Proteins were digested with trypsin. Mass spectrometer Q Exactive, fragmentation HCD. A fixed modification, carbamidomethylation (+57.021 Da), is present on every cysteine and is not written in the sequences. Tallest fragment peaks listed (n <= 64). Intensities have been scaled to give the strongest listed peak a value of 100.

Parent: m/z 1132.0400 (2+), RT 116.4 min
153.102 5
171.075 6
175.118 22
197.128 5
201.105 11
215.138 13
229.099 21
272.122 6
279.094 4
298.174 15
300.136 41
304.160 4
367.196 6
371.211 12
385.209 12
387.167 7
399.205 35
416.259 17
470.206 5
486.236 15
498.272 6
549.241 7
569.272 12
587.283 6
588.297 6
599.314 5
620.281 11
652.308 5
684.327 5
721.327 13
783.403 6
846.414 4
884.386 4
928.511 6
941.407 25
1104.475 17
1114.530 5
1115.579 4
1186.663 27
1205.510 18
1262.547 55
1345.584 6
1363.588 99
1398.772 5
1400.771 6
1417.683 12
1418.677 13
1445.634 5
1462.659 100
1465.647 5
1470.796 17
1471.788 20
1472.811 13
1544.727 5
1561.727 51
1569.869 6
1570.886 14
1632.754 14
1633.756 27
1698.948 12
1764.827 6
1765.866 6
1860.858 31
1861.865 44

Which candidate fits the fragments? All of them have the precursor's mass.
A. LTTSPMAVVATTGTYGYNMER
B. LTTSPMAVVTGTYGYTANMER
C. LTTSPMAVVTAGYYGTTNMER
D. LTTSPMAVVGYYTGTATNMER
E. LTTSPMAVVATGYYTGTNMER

B, that is, LTTSPMAVVTGTYGYTANMER. b and y ion matches: 9 for A, 16 for B, 10 for C, 10 for D and 9 for E.

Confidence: 99%
Fragment assignments: 175.118 is y1, 197.128 is b2-H2O, 201.105 is int PM-CO, 215.138 is b2, 229.099 is int PM, 298.174 is b3-H2O, 300.136 is int PMA, 304.160 is y2, 385.209 is b4-H2O, 387.167 is int SPMA, 399.205 is int PMAV, 498.272 is int PMAVV, 549.241 is y4, 620.281 is y5, 684.327 is b7-H2O, 721.327 is y6, 783.403 is b8-H2O, 884.386 is y7, 941.407 is y8, 1104.475 is y9, 1205.510 is y10, 1262.547 is y11, 1345.584 is y12-H2O, 1363.588 is y12, 1445.634 is y13-NH3, 1462.659 is y13, 1561.727 is y14, 1632.754 is y15, 1860.858 is y17, 1861.865 is y17 isotope